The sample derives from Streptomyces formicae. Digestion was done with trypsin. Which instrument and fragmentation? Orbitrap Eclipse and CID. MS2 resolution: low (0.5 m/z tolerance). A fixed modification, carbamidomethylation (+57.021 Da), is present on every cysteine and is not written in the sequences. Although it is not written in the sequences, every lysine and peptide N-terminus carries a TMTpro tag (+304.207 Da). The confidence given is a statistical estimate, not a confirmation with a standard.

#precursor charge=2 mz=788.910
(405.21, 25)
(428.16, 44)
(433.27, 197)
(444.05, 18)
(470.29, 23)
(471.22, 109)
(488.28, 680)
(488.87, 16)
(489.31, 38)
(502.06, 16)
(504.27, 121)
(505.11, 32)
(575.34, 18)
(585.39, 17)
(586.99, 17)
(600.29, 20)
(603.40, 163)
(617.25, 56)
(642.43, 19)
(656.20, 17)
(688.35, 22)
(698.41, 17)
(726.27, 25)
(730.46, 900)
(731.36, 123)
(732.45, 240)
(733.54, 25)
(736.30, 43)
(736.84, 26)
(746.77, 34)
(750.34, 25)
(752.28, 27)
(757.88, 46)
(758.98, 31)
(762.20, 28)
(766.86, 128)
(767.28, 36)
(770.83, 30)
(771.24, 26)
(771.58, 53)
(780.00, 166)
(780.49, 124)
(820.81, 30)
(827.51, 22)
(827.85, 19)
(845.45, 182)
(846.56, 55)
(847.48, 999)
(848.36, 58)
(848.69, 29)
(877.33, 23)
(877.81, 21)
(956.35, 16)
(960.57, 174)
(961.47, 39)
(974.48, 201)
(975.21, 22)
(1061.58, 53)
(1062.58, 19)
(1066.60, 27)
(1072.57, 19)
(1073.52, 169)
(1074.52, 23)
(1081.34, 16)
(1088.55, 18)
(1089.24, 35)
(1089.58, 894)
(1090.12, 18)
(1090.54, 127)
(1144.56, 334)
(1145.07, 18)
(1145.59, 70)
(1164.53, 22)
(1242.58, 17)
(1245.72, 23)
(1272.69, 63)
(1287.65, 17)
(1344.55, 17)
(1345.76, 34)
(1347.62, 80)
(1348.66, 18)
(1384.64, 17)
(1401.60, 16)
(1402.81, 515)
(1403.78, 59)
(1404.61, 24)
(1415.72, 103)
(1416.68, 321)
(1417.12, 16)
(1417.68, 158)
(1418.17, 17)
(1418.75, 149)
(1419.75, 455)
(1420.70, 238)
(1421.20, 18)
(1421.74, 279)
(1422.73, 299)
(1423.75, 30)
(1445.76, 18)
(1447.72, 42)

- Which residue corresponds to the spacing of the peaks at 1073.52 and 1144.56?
  A difference of 71.04 is observed; it matches alanine (A), residue mass 71.04.

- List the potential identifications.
  QAVEDIEPTDR
ID confidence: 99%
Runners-up: -

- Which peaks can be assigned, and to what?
  a1 = 405.21; b1 = 433.27; y4-H2O = 470.29; y4-NH3 = 471.22; y4 = 488.28; b2 = 504.27; b2 13C = 505.11; b3 = 603.40; y5 = 617.25; y6 = 730.46; y6 13C = 731.36; b4 = 732.45; b4 13C = 733.54; prec-H2O++ = 780.00; y7-H2O = 827.51; y7 = 845.45; y7 13C = 846.56; b5 = 847.48; b5 13C = 848.36; b6 = 960.57; b6 13C = 961.47; y8 = 974.48; a7 = 1061.58; y9 = 1073.52; y9 13C = 1074.52; b7 = 1089.58; y10 = 1144.56; b10 = 1402.81; b10 13C = 1403.78

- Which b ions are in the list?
  b1, b2, b3, b4, b5, b6, b7 and b10.

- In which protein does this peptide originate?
  DUF4232 domain-containing protein (KY5_4290, A0A291QCK1), residues 59 to 69.

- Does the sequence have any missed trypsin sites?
  The peptide contains none.

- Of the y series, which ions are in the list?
  y4, y5, y6, y7, y8, y9 and y10.